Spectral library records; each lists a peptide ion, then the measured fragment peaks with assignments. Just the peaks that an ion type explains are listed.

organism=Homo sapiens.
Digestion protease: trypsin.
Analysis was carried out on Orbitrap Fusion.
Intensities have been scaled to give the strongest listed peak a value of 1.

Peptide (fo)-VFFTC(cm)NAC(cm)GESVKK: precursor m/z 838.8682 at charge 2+
	120.081  1.00 immonium F
	129.102  0.16 y1-H2O
	130.087  0.06 y1-NH3
	147.113  0.09 y1
	221.130  0.04 internal-FT-CO
	231.115  0.03 internal-FT-H2O
	249.123  0.04 internal-FT
	275.140  0.31 b2
	275.209  0.10 y2
	295.147  0.04 internal-FF
	422.210  0.21 b3
	461.312  0.11 y4
	488.237  0.06 y9-H2O^2+
	505.248  0.12 b4-H2O
	523.257  0.17 b4
	577.751  0.04 y10^2+
	628.275  0.13 y11^2+
	647.375  0.08 y6
	666.265  0.06 b5-H2O
	692.805  0.04 y12-H2O^2+
	693.303  0.08 y12-NH3^2+
	701.808  0.16 y12^2+
	775.342  0.05 y13^2+
	808.392  0.22 y7
	829.866  0.09 parent-H2O^2+
	869.360  0.09 b7
	879.433  0.13 y8
	993.474  0.20 y9
	1154.492  0.33 y10
	1238.513  0.07 y11-NH3
	1255.535  0.33 y11
	1402.595  0.06 y12
Confidence: fairly high, 90%

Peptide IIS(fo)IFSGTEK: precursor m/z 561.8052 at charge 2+
	120.081  0.48 immonium F
	129.102  0.32 y1-H2O
	130.086  0.15 y1-NH3
	131.081  0.04 internal-GT-CO
	141.066  0.03 internal-GT-H2O
	147.113  0.28 y1
	159.078  0.04 internal-GT
	199.181  1.00 a2
	227.176  0.26 b2
	233.165  0.22 internal-IF-CO
	235.111  0.04 internal-FS
	261.161  0.05 internal-IF
	276.157  0.05 y2
	342.205  0.06 b3
	377.202  0.07 y3
	434.227  0.09 y4
	496.252  0.06 y9-H2O^2+
	521.261  0.24 y5
	668.331  0.31 y6
	781.413  0.09 y7
	878.434  0.30 y8-H2O
	896.442  0.97 y8
	991.507  0.06 y9-H2O
	1009.523  0.20 y9
Confidence: fairly high, 90%